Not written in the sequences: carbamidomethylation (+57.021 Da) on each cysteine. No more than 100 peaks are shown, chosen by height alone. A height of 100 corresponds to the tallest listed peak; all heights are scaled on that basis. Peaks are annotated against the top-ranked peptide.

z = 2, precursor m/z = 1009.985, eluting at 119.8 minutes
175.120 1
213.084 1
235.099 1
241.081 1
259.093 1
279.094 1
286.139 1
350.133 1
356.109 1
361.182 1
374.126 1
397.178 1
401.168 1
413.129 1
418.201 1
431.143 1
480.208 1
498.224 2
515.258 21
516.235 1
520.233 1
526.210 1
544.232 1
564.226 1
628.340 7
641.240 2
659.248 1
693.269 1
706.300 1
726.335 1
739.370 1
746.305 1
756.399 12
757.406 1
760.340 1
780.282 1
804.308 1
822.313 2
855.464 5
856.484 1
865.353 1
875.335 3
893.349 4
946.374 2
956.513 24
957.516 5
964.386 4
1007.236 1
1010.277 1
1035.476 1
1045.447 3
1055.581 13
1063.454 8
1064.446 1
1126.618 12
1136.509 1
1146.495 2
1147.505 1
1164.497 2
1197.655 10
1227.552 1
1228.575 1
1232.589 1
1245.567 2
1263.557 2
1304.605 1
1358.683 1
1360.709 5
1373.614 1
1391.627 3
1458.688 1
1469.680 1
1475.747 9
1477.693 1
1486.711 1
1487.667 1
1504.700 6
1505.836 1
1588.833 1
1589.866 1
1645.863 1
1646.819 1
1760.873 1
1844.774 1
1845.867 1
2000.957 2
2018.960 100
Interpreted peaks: 175.12 = y1; 361.18 = y3; 418.20 = y4; 515.26 = y5; 628.34 = y6; 756.40 = y7; 855.46 = y8; 956.51 = y9; 1055.58 = y10; 1126.62 = y11; 1197.66 = y12; 1360.71 = y13; 1475.75 = y14; 1588.83 = y15; 1645.86 = y16; 1760.87 = y17; 259.09 = b2; 431.14 = b4; 659.25 = b6; 822.31 = b7; 893.35 = b8; 964.39 = b9; 1063.45 = b10; 1164.50 = b11; 1391.63 = b13; 1504.70 = b14; 498.22 = y5-NH3; 739.37 = y7-NH3; 241.08 = b2-H2O; 356.11 = b3-H2O; 413.13 = b4-H2O; 526.21 = b5-H2O; 641.24 = b6-H2O; 804.31 = b7-H2O; 875.34 = b8-H2O; 946.37 = b9-H2O; 1045.45 = b10-H2O; 1146.50 = b11-H2O; 1245.57 = b12-H2O; 1373.61 = b13-H2O; 1486.71 = b14-H2O; 865.35 = a8; 1136.51 = a11; 2018.96 = precursor; 279.09 = int(DY); 286.14 = int(DGI); 350.13 = int(DYA); 401.17 = int(DGID); 757.41 = y7 isotope; 957.52 = y9 isotope; 1147.51 = b11-H2O isotope
Top hit: EEDGIDYAAVTVQLPGGER [high]
Formula: C86H135N23O33
Calculated mass: 2017.9593 Da
Bond coverage: 16 of 18
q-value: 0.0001
Stretches of unproven order: G17-E18

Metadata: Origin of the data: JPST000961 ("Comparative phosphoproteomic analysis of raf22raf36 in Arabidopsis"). Sample from Arabidopsis thaliana. Enzyme used for proteolysis: trypsin. Instrument of acquisition: TripleTOF 5600.